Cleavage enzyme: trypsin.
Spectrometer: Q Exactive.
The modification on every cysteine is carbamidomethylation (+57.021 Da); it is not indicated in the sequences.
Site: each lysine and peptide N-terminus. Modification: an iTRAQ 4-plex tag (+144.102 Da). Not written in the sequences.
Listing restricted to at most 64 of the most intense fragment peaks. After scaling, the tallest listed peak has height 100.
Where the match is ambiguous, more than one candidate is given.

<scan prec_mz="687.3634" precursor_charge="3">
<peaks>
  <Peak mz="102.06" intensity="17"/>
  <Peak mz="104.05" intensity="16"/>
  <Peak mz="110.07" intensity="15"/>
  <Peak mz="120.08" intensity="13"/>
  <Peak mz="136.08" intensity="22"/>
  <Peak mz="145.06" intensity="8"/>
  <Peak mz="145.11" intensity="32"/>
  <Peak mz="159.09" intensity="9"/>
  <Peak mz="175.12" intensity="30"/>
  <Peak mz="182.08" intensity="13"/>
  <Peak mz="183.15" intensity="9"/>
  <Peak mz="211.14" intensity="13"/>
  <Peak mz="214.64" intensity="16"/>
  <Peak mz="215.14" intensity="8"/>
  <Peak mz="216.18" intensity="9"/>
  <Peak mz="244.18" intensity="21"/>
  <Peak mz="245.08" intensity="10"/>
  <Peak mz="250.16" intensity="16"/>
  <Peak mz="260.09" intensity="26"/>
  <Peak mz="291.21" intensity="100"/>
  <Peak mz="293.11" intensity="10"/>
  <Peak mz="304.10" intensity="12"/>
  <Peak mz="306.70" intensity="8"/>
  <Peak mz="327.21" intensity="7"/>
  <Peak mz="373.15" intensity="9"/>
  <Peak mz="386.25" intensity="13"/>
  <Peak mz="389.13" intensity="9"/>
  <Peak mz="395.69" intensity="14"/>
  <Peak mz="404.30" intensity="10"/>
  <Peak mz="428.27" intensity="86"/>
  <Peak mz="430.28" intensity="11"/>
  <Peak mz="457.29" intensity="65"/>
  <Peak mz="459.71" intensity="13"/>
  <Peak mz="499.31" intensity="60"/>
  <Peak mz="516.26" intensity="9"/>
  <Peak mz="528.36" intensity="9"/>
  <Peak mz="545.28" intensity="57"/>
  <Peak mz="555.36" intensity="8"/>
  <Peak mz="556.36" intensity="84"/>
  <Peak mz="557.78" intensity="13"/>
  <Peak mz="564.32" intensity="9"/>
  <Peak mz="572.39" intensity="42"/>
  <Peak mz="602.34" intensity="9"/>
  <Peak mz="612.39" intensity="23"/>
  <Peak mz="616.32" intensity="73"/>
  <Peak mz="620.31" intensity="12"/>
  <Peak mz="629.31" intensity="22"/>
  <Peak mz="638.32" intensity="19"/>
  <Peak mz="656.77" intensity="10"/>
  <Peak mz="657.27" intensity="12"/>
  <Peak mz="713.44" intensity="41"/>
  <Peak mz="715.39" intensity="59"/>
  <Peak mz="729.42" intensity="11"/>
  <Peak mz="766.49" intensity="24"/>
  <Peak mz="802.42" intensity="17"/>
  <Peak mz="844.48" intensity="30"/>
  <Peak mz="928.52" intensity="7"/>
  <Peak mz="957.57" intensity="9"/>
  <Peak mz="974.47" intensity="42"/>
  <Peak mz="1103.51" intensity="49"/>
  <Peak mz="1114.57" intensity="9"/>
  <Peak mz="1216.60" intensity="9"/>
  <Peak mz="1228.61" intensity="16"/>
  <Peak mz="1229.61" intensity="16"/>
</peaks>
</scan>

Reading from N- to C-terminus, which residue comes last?
Lysine (K).

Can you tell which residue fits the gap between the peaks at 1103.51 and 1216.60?
The match is leucine or isoleucine (L/I): gap 113.09, residue mass 113.08.

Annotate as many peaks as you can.
imm. E	102.06
imm. M	104.05
imm. H	110.07
int(SG)	145.06
cleaved tag	145.11
imm. W	159.09
y2^2	214.64
int(TL)	215.14
a1	216.18
b1	244.18
int(DE)	245.08
y3^2	250.16
int(SGD)	260.09
y1	291.21
y4^2	306.70
int(WDA)	373.15
int(SGDE)	389.13
y2	428.27
y3	499.31
b3	545.28
y4	612.39
b4	616.32
y5	713.44
b5	715.39
b6	802.42
y6	844.48
y7	957.57
b8	974.47
b9	1103.51
b10	1216.60

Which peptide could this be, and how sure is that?
VWDAVSGDELMTLAHK
Estimated confidence: 99%

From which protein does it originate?
Serine-threonine kinase receptor-associated protein (Strap, Q9Z1Z2), residues 85 to 100.

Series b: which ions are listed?
b1, b3, b4, b5, b6, b8, b9 and b10.

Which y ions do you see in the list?
y1, y2, y3, y4, y5, y6 and y7.